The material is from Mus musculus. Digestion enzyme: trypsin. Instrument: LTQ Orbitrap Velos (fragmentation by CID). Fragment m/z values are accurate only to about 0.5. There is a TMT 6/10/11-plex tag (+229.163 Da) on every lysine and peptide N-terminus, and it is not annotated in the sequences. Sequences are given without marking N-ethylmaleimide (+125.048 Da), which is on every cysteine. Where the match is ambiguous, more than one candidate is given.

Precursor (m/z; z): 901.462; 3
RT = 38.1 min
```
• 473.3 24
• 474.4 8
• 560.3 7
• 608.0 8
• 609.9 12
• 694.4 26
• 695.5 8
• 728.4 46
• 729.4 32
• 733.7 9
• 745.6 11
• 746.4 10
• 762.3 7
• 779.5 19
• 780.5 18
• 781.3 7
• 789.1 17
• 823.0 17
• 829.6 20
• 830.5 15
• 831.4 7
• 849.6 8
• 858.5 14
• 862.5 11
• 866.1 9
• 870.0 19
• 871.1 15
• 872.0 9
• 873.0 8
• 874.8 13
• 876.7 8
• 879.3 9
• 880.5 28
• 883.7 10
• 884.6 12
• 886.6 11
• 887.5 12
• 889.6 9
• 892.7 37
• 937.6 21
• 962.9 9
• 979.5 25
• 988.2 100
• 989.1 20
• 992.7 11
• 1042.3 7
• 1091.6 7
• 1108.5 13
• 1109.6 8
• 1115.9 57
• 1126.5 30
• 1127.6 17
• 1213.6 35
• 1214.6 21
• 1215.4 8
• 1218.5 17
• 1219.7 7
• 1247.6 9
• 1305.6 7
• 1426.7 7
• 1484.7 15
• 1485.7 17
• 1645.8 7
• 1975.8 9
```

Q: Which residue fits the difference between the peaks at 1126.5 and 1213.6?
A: Delta = 87.1; match: serine (S) (residue mass 87.0).

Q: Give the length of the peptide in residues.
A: Residue count: 21.

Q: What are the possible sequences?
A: YTPTSPSYSPSSPEYTPASPK [99%]

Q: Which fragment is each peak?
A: 473.3 y2, 474.4 y2 iso1, 560.3 y3, 609.9 y9++, 728.4 y5, 745.6 y12++, 779.5 b5, 789.1 y13++, 829.6 y6, 858.5 b6-H2O, 937.6 b15++, 962.9 y16++, 988.2 b16++, 992.7 y7, 1108.5 b8-H2O, 1109.6 b8-H2O iso1, 1115.9 b19++, 1126.5 b8, 1127.6 b8 iso1, 1213.6 b9, 1214.6 b9 iso1, 1218.5 y9, 1219.7 y9 iso1, 1305.6 y10, 1484.7 b12

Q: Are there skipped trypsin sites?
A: Zero.

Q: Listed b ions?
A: b5, b8, b9, b12, b15, b16 and b19.

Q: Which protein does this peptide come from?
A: DNA-directed RNA polymerase II subunit RPB1 (Polr2a, P08775), residues 1839 to 1859.

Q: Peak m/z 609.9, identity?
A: m/z 609.9 is assigned as y9++, that is, the last 9 residues (PEYTPASPK), charge 2+.